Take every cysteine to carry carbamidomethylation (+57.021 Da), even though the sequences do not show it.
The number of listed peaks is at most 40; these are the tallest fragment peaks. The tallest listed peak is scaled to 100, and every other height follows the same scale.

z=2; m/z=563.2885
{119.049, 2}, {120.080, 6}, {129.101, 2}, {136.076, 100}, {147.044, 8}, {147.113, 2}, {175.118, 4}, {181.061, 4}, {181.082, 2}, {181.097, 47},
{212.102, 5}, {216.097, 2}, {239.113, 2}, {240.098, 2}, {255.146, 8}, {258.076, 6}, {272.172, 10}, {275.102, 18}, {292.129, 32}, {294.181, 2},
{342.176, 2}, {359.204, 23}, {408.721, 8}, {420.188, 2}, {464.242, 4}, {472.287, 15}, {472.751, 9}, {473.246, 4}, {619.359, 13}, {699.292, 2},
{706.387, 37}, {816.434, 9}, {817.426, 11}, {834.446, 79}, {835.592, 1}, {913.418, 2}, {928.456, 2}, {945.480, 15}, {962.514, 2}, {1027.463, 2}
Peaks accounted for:
- 175.12: y1 +R
- 272.17: y2 +P
- 359.20: y3 +S
- 472.29: y4 +L
- 619.36: y5 +F
- 706.39: y6 +S
- 834.45: y7 +Q
- 962.51: y8 +Q
- 292.13: b2 +YQ
- 420.19: b3 +Q
- 255.15: y2-17
- 342.18: y3-17
- 816.43: y7-18
- 817.43: y7-17
- 408.72: y7-18(2+)
- 945.48: y8-17
- 472.75: y8-18(2+)
- 473.25: y8-17(2+)
- 275.10: b2-17
- 216.10: int(QS)
- 120.08: immonium F
- 136.08: immonium Y
Best hit: YQQSFLSPR (99%)
Mods: none
Explained intensity: 81%
Taxon: Canis lupus
Observed mass: 1124.562 Da

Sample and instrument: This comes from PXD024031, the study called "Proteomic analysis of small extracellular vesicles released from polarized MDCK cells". organism=Canis lupus familiaris. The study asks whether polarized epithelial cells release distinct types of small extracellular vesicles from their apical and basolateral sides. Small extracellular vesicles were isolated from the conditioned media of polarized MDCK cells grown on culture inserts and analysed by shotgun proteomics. enzyme=trypsin. Spectra were acquired on Q Exactive.